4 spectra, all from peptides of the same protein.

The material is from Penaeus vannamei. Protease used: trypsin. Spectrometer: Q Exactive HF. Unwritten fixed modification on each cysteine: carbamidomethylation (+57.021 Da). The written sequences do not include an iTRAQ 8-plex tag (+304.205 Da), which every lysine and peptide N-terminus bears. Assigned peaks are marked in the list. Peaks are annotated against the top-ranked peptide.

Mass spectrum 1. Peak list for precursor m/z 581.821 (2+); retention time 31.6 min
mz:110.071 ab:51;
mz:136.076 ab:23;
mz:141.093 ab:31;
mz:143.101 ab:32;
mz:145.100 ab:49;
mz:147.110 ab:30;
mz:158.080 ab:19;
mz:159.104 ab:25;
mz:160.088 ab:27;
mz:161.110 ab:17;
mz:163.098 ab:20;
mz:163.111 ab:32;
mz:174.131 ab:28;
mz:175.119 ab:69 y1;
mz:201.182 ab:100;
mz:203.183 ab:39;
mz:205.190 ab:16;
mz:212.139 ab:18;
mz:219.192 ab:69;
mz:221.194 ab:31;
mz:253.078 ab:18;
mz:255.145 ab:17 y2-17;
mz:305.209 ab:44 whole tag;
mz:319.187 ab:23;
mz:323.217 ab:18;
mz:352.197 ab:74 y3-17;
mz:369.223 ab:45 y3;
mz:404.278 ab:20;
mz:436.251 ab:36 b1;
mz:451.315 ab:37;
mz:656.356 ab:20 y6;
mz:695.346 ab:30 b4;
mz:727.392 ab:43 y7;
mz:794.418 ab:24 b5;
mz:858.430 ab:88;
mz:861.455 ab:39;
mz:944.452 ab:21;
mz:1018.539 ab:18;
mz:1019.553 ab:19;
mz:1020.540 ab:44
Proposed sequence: MAMGVPPR
How sure: firm

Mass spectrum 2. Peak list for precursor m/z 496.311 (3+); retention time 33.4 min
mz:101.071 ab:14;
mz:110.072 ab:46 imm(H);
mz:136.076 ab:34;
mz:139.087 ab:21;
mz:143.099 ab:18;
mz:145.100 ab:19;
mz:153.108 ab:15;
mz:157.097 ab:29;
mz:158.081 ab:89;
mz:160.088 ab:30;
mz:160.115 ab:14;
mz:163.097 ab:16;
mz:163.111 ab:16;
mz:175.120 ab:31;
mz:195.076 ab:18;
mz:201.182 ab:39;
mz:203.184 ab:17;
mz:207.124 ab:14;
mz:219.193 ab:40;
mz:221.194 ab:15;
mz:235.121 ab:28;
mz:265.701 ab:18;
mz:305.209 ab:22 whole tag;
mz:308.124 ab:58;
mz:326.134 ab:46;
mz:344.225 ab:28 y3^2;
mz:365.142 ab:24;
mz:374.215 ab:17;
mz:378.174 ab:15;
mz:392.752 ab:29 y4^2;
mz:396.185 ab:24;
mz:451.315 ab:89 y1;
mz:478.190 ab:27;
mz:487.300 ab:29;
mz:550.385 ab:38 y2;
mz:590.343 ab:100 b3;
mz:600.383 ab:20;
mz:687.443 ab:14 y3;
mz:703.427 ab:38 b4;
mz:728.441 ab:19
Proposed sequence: GLDIPHVK
How sure: firm

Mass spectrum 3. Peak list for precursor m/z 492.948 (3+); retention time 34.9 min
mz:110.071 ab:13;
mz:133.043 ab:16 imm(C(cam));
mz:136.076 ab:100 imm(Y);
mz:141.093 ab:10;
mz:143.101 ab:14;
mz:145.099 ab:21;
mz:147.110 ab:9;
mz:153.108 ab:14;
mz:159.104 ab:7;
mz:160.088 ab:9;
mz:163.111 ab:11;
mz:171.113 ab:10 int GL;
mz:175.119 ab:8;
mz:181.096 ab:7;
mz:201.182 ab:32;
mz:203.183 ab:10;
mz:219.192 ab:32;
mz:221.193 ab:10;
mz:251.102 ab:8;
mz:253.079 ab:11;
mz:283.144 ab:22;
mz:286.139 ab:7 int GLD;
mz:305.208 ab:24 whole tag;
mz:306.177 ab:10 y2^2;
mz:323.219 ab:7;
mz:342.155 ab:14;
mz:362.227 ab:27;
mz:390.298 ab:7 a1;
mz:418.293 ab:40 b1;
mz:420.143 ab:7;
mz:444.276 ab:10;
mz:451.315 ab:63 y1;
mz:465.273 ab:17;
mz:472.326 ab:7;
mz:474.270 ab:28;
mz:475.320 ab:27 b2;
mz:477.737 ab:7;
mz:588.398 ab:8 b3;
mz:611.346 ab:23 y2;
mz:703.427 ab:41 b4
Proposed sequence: IGLDYCK
How sure: firm

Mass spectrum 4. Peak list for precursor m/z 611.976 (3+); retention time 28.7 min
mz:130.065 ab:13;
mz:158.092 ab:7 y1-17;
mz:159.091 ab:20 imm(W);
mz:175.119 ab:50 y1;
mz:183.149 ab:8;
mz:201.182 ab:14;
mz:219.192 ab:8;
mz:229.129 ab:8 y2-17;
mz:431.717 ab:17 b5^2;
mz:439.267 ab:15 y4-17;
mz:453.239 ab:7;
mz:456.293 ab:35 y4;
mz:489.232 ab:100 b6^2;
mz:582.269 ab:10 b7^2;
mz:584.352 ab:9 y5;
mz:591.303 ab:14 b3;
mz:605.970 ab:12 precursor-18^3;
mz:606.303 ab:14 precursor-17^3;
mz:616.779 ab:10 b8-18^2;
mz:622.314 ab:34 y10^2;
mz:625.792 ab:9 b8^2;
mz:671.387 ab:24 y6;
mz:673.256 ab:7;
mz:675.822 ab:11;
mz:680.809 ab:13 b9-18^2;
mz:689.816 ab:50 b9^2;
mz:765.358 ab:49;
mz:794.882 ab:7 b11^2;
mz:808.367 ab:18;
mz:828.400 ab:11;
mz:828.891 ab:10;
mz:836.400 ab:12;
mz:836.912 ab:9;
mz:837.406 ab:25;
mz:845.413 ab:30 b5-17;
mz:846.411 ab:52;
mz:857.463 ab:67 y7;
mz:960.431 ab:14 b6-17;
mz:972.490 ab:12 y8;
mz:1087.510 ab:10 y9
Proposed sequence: GNDRDDWSQPLAR
How sure: firm

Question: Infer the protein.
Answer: RNA helicase (C7M84_006115, A0A3R7PL42).

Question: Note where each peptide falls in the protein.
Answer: GNDRDDWSQPLAR (217-229), IGLDYCK (419-425), MAMGVPPR (535-542), GLDIPHVK (608-615).

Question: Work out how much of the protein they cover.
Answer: The sequence coverage is 36 of 770 residues, equal to 5%.